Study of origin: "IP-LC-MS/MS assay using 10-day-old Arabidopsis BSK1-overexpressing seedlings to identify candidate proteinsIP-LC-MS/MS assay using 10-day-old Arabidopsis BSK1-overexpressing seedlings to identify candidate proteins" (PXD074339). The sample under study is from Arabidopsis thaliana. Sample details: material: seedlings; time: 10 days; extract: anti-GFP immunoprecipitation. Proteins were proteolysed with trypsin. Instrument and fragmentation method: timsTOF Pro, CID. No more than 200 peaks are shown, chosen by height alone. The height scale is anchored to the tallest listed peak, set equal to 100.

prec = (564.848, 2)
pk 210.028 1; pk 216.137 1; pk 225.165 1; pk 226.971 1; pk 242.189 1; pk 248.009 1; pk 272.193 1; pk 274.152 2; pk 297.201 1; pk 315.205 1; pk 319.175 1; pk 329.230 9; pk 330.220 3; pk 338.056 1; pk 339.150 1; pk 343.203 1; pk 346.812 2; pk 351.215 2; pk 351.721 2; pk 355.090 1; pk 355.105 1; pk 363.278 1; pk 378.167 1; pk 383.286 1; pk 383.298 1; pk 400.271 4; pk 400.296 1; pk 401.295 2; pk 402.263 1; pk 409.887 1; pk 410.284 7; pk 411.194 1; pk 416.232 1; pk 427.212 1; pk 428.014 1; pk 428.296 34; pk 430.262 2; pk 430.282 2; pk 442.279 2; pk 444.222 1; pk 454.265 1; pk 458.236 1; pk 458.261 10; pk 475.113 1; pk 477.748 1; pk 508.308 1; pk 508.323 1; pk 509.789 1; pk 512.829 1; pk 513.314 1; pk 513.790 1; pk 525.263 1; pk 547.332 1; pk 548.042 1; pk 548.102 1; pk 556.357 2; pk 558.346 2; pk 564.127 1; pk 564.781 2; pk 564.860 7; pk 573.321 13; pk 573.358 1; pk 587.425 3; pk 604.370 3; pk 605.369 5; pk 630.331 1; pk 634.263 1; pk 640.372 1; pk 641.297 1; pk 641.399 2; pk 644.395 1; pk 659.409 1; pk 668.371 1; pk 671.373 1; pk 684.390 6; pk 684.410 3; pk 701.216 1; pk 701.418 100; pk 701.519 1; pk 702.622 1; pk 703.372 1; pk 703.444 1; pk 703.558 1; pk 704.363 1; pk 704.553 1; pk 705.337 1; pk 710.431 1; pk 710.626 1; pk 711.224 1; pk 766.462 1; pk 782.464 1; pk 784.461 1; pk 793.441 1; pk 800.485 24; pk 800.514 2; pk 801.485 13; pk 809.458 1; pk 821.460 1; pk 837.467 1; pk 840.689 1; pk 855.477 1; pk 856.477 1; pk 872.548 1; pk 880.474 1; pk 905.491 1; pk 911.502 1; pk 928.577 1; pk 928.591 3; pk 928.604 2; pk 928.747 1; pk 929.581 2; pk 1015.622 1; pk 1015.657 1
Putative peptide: LSKVPGFRPK
Confidence: very strong
Elemental formula: C53H89N15O12; Monoisotopic mass: 1127.6815 Da; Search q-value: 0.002; Order not shown by the fragments: R8-K10
Interpreted peaks: y3 = 400.271, y4 = 547.332, y5 = 604.370, y6 = 701.418, y6 2+ = 351.215, y7 = 800.485, y8 = 928.577, y9 = 1015.622, y9 2+ = 508.308, b4 = 428.296, y6-NH3 = 684.390, b4-H2O = 410.284, b5-NH3 = 508.323, a4 = 400.296, int(SK) = 216.137, int(SKV) = 315.205, y7 isotope = 801.485